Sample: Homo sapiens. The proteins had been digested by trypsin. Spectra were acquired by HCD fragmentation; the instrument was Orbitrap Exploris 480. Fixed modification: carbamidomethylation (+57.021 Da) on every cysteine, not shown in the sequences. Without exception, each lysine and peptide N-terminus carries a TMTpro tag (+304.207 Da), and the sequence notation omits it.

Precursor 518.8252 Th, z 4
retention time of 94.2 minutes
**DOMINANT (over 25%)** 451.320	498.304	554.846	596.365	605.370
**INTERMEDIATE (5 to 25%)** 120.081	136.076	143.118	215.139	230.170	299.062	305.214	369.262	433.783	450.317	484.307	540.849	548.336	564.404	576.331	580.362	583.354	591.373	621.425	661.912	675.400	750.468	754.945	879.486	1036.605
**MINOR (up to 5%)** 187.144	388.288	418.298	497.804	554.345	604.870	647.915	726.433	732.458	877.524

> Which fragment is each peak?
451.320: y1 +K
564.404: y2 +I
621.425: y3 +G
750.468: y4 +E
369.262: b1^2+ +K
433.783: b2^2+ +E
498.304: b3^2+ +E
554.846: b4^2+ +L
605.370: b5^2+ +T
661.912: b6^2+ +L
726.433: b7^2+ +E
754.945: b8^2+ +G
732.458: y4-18
596.365: b5-18^2+
187.144: internal LT-28
215.139: internal LT
305.214: tag ion

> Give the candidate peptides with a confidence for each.
  KEELTLEGIK: 99%

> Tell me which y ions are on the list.
y1, y2, y3 and y4.